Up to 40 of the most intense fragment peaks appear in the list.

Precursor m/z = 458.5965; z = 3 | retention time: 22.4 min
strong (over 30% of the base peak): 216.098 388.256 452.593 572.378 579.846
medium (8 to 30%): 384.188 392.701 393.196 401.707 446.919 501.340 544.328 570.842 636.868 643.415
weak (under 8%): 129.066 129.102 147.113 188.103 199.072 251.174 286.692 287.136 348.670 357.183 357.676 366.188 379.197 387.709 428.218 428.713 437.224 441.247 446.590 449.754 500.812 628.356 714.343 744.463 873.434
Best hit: TNASKQTAALGALK
Match confidence: confident, 99%
Theoretical neutral mass: 1372.7674 Da
Mass error: +0.2 ppm
Residues the ladder does not order: K5-Q6, G11-L13
Matched peaks:
y_1: 147.113
y_4: 388.256
y_5: 501.340
y_5++: 251.174
y_6: 572.378
y_6++: 286.692
y_7: 643.415
y_8: 744.463
y_10++: 500.812
y_11++: 544.328
y_12++: 579.846
y_13++: 636.868
b_2: 216.098
b_3: 287.136
b_7++: 366.188
b_8++: 401.707
b_9++: 437.224
y_1-H2O: 129.102
y_12-H2O++: 570.842
y_13-NH3++: 628.356
b_2-NH3: 199.072
b_7-NH3: 714.343
b_7-H2O++: 357.183
b_7-NH3++: 357.676
b_8-H2O++: 392.701
b_8-NH3++: 393.196
b_9-H2O++: 428.218
b_9-NH3++: 428.713
a_2: 188.103
parent-H2O+++: 452.593
int(GA): 129.066

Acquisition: Recorded for this sample: run type: standard. Fragmentation type: HCD. Sample: chemically synthesised peptides.